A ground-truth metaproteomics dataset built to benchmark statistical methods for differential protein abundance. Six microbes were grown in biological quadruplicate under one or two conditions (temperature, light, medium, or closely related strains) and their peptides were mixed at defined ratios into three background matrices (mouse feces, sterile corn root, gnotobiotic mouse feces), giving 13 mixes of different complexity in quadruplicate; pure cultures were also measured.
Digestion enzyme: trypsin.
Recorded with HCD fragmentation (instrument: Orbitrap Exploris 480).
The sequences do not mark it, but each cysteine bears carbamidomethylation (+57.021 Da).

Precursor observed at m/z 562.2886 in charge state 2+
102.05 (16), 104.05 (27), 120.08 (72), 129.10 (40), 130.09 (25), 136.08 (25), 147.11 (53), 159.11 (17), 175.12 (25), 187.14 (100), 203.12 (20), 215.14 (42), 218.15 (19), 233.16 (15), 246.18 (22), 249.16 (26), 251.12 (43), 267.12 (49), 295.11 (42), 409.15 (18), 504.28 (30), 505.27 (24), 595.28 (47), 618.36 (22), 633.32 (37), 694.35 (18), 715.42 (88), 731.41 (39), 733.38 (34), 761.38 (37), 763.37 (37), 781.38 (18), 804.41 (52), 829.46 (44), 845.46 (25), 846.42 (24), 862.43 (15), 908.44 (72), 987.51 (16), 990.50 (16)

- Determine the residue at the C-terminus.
  Lysine, i.e. K.

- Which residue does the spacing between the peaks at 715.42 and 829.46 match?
  The spacing comes out at 114.04. That corresponds to asparagine (N), residue mass 114.04.

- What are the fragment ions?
  immonium M = 104.05, immonium F = 120.08, y1-18 = 129.10, y1-17 = 130.09, y1 = 147.11, y2 = 246.18, a2 = 267.12, b2 = 295.11, b3 = 409.15, y6 = 715.42, y7 = 829.46

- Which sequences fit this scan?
  * M[Oxidation]FNPQMIVK (high, 99%)
Apparently also in the isolation window: HAGLSEVSVADIEAASK (3+, m/z 561.96): b6 = 595.28, b7 = 694.35, b8 = 781.38, y8 = 804.41, y10 = 990.50